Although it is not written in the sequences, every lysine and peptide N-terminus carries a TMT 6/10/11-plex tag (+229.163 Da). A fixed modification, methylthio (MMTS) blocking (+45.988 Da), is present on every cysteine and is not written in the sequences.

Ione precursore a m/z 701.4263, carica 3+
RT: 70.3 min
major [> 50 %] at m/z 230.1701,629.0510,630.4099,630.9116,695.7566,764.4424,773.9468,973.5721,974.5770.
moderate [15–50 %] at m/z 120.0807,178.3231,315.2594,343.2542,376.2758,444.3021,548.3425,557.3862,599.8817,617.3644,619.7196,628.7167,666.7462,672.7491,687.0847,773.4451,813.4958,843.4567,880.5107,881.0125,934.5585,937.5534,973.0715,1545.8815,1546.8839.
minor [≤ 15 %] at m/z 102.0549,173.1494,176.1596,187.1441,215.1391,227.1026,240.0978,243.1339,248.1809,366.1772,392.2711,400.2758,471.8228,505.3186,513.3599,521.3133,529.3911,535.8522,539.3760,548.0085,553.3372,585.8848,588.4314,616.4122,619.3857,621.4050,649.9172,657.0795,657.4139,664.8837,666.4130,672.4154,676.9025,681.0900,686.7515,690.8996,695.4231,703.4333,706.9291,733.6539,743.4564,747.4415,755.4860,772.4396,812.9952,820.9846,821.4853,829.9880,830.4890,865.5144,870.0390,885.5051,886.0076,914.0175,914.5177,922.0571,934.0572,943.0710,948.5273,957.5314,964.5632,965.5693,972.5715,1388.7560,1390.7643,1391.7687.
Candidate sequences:
#1 ITIPTFKPERIELS	more likely than not
Neutral mass: 2101.257 Da
Peak assignments:
imm(E): 102.05
imm(F): 120.08
intact tag: 230.17
a_1: 315.26
b_1: 343.25
b_2: 444.30
a_3: 529.39
b_3-H2O: 539.38
b_3: 557.39
y_5: 617.36
b_7-H2O++: 621.41
b_7++: 630.41
b_7++ M+1: 630.91
parent-H2O+++: 695.42
parent-NH3+++: 695.76
int. PTFK: 703.43
b_9++: 743.46
b_5: 755.49
y_11-H2O++: 764.44
y_11++: 773.45
y_11++ M+1: 773.95
b_10-NH3++: 813.00
y_12-H2O++: 820.98
y_12-H2O++ M+1: 821.49
y_12++: 829.99
y_7: 843.46
y_13++: 880.51
b_12-NH3++: 934.06
y_11: 1545.88
y_11 M+1: 1546.88

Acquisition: The sample is from Mus musculus. Recorded for this sample: strain: C57BL/6J; material: quadriceps muscle; extract: TiO2 phosphopeptide enrichment (acetyl-lysine flow-through); sex: male; mixed groups: young, aged, aged + Corylin, pooled reference. Digest: trypsin. The measurements were made on Orbitrap Fusion Lumos.